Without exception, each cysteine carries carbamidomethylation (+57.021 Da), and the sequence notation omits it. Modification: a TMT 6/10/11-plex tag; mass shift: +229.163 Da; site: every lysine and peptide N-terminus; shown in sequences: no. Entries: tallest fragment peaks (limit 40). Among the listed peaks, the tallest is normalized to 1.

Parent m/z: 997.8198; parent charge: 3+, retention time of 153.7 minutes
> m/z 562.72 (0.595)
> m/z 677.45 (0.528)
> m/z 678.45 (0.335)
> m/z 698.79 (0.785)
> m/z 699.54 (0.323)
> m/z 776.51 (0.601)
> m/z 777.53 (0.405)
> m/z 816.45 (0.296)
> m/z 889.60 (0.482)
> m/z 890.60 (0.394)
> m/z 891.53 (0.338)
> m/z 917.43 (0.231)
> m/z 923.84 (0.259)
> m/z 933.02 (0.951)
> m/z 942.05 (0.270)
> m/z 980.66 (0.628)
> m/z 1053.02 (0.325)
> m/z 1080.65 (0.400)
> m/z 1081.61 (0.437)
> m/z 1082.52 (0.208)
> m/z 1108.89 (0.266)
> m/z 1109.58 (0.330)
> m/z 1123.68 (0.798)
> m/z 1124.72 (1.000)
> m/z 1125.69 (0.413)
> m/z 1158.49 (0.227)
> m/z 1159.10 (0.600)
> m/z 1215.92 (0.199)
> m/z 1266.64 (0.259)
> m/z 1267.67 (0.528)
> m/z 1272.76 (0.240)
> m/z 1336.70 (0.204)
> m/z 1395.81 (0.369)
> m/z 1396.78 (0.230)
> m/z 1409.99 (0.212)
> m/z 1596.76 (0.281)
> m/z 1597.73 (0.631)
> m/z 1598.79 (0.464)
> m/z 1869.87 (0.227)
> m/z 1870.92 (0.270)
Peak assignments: 677.45 is y5; 698.79 is y12++; 776.51 is y6; 816.45 is b5; 889.60 is y7; 917.43 is b6; 1080.65 is b7; 1108.89 is b17++; 1123.68 is y9; 1158.49 is b18++; 1266.64 is b8 or y21++; 1395.81 is y12; 1396.78 is y12 iso1; 1596.76 is b11; 1597.73 is y14; 1598.79 is y14 iso1
Sequence: DDNLETYWQSDGSQPHLVNIQFR
Confidence: 0.90
Modified residues: only the fixed ones; Elemental formula: C129[13C]4H196N35[15N]O43; Calculated mass: 2990.4362 Da; Precursor error: +0.5 ppm; Cleavages seen: 9 of 22; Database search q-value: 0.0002; Protein's organism: Homo sapiens; Observed mass: 2990.438 Da

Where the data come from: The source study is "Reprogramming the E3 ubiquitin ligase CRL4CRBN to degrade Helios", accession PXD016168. Taxonomy: Homo sapiens. The sample: run type: fraction series; strain: Jurkat; material: cells; health: T-cell acute lymphoblastic leukemia cell line; time: 4 hours; tmt channels: vehicle (DMSO) x3, ALV1 1 µM, ALV2 1 µM; fraction: 23. Digestion of the proteins employed trypsin. Run on Orbitrap Fusion Lumos, fragmented with CID. Fragments were measured at unit resolution, so match them within 0.5 m/z.